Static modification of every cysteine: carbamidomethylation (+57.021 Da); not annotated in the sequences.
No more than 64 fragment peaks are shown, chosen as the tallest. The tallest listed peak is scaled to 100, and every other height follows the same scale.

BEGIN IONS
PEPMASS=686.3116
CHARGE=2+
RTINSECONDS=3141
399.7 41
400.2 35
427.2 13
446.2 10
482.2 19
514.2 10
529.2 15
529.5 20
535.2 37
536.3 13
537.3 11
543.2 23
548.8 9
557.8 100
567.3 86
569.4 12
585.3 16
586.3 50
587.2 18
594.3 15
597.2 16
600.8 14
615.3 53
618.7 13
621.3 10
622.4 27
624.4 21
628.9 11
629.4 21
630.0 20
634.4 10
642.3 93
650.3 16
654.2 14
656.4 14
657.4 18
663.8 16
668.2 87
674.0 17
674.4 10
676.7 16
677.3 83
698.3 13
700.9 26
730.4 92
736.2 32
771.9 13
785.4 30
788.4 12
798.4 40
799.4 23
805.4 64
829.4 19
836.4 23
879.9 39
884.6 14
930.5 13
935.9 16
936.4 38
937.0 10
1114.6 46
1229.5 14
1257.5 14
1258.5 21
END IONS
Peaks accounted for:
y4 567.3
y5 730.4
y6 829.4
y7 930.5
y9 1114.6
y9^2+ 557.8
y10 1229.5
y10^2+ 615.3
b6 543.2
b7 642.3
b8 805.4
b7-18 624.4
p-18^2+ 677.3
Top hit: AADPSTVYPCYK [99%]
Formula: C61H90N14O20S
Protein match: Uncharacterized protein (AB1Y20_012275, A0AB34IQS6)
Protein positions: 81-92
Neutral mass: 1370.609 Da
Order not shown by the fragments: P4-S5, P9-K12

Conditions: Biological source: Prymnesium parvum. The sample: strain: 12B1; material: lyophilized cell pellet; extract: tryptic peptides (urea/SDS lysate). Digestion of the proteins employed trypsin. The spectra come from Orbitrap Fusion, and fragmentation was by CID. MS2 resolution: low (0.5 m/z tolerance).